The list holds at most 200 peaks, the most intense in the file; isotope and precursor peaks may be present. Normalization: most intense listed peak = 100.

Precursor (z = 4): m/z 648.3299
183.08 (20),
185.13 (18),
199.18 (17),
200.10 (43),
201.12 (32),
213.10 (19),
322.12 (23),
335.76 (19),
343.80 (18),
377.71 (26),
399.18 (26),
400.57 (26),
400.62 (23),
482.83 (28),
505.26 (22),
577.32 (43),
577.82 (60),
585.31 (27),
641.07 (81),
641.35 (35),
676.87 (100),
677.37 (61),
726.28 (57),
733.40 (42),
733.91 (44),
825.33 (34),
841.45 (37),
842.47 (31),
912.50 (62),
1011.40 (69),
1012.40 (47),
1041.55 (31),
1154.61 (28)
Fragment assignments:
m/z 377.71: y6++
m/z 841.45: y7+ +S
m/z 912.50: y8+ +A
m/z 577.32: y10++ +IQ
m/z 641.35: y11++ +Q
m/z 676.87: y12++ +A
m/z 733.40: y13++ +L
m/z 726.28: b6+
m/z 825.33: b7+ +V
m/z 1011.40: b9+ +AD
m/z 322.12: b3-NH3+
m/z 185.13: internal LA
m/z 200.10: internal AQ
m/z 201.12: internal TV
m/z 577.82: y10++ isotope
m/z 677.37: y12++ isotope
m/z 733.91: y13++ isotope
m/z 1012.40: b9+ isotope
Sequences that fit:
* SNHEEEVADLLAQIQASHITVER isolated at M+1: highly likely, 90%
Mods: none; Chemical formula: C109H177N33O40; Theoretical neutral mass: 2588.2831 Da; Share of listed intensity explained: 67%; Organism: Mus musculus; Order not shown by the fragments: S1-E6, A8-D9, I14-Q15, H18-R23

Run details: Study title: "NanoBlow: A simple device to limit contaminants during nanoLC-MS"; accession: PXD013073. Sample origin: Mus musculus. Experimental condition: material: brain tryptic digest; dose: 100 ng peptide injected. The proteins underwent trypsin digestion. Fragment spectra were generated by HCD and measured on Q Exactive.